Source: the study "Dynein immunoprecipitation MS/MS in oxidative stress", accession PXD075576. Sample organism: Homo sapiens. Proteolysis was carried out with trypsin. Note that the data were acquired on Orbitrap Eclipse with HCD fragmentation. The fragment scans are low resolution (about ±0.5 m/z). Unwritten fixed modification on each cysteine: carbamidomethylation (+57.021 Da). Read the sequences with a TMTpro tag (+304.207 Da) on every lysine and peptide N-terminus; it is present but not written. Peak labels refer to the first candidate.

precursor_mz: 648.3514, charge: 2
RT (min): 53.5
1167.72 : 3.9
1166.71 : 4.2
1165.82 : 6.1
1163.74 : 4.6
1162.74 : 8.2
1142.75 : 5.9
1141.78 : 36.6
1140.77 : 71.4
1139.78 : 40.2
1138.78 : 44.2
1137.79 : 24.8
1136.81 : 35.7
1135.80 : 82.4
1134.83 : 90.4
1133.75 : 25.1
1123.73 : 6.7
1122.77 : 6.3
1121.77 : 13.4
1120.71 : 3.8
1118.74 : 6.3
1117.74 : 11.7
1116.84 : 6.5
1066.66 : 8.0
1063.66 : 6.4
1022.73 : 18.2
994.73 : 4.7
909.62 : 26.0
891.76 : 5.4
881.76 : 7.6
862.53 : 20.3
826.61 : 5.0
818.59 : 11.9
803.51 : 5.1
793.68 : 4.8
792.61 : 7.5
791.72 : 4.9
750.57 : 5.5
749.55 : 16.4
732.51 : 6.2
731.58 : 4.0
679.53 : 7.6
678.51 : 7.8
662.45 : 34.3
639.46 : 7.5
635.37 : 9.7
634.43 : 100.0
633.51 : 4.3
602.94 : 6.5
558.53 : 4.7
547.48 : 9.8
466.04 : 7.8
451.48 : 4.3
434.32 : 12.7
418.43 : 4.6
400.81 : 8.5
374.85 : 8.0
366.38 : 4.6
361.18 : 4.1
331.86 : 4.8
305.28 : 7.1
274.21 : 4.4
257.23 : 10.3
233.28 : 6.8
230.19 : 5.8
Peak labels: 257.23 = y2-NH3, 434.32 = b1, 547.48 = y4 or b2, 634.43 = y5, 635.37 = y5 13C, 639.46 = parent-H2O(2+), 662.45 = b3, 749.55 = y6 or b4, 862.53 = y7, 909.62 = b5, 1022.73 = b6, 1121.77 = b7, 1122.77 = b7 13C
Candidate: ELDSCLVR - almost certain, 99%
Mods: only the fixed ones
Precursor mass error: +0.5 ppm
Explained intensity: 29%
Cleavages seen: 5 of 7
Protein: Golgin subfamily A member 4 (GOLGA4, Q13439)
Protein positions: 1858-1865
Measured neutral mass: 1294.688 Da